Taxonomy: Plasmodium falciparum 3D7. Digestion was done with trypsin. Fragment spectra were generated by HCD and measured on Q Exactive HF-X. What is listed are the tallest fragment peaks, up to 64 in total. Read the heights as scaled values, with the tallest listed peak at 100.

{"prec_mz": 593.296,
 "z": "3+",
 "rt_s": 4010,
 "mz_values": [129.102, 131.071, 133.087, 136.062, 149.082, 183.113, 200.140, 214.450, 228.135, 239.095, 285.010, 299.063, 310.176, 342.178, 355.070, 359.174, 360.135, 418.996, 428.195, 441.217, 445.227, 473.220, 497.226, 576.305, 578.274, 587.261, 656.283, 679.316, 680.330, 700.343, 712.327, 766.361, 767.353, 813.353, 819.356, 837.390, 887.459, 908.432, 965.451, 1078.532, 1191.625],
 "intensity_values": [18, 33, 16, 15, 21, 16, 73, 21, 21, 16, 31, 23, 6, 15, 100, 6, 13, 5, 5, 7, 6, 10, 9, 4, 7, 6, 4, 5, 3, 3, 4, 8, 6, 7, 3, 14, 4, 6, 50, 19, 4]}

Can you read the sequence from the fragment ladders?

Precursor m/z 593.296 at 3+ works out to 1776.866 Da neutral mass.

y ions, from the C-terminus, starting at water plus a proton (19.018):
y2 310.176: +291.158 = a gap that may be K + Y (this step gives no order)
y3 441.217: +131.041 = M
y4 578.274: +137.057 = H
y5 679.316: +101.042 = T
y6 766.361: +87.045 = S
y7 837.390: +71.029 = A
y8 908.432: +71.042 = A
y9 965.451: +57.019 = G
y10 1078.532: +113.081 = L/I
y11 1191.625: +113.093 = L/I
MH+ - last y ion: 586.25 = residues left unassigned

Take a proton (1.007) as the start and read the b series from the N-terminus:
b2 228.135: +227.128 = a gap that may be A + R, or L/I + N, or Q + V (this step gives no order)
b3 359.174: +131.039 = M
b4 473.220: +114.046 = N
b5 587.261: +114.041 = N
b6 700.343: +113.082 = L/I

Reading, N- to C-terminus: (227.128 Da)MNNLLGAASTHM(291.158 Da) (unresolved stretches are given as masses). Read L as L or I.

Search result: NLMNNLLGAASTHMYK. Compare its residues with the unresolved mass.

Gap 227.128 -> NL (227.127)
Gap 291.158 -> YK (291.158)
The peptide's calculated mass is 1776.865 Da.

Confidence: confident, 99%
Peak assignments: 129.10: y1-H2O; 200.14: a2; 228.14: b2; 310.18: y2; 342.18: NNL internal; 359.17: b3; 360.14: MNN internal; 441.22: y3; 445.23: a4; 473.22: b4; 578.27: y4; 587.26: b5; 679.32: y5; 700.34: b6; 766.36: y6; 767.35: y14-NH3^2; 837.39: y7; 908.43: y8; 965.45: y9; 1078.53: y10; 1191.63: y11